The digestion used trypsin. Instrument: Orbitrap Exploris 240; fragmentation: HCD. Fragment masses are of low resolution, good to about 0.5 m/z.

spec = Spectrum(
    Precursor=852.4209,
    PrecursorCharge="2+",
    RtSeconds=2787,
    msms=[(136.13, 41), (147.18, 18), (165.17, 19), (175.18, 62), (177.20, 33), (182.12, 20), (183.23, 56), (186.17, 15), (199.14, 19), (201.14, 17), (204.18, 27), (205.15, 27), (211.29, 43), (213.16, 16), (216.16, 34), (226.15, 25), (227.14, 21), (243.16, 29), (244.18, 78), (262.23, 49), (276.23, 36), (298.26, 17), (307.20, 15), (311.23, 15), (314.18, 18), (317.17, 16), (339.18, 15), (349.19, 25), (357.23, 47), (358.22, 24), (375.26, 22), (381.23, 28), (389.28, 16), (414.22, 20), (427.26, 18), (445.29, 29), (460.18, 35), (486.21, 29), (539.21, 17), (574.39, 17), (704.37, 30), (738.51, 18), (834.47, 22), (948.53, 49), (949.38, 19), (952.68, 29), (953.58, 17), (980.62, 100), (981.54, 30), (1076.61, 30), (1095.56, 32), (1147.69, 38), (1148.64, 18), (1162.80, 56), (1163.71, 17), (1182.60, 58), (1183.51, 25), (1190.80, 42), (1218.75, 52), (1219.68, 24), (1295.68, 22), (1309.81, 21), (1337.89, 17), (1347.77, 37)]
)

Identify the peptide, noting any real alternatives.
NELEAAQNFLEQAAR
Probability correct: 99%

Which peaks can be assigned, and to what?
175.18 y(1)+, 317.17 y(3)+, 445.29 y(4)+, 574.39 y(5)+, 834.47 y(7)+, 948.53 y(8)+, 1076.61 y(9)+, 1147.69 y(10)+, 1218.75 y(11)+, 1347.77 y(12)+, 244.18 b(2)+, 357.23 b(3)+, 486.21 b(4)+, 427.26 y(4)-H2O+, 226.15 b(2)-H2O+, 339.18 b(3)-H2O+, 539.21 b(5)-H2O+, 216.16 a(2)+, 949.38 y(8)+ iso1, 1148.64 y(10)+ iso1, 1219.68 y(11)+ iso1

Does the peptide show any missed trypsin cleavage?
No.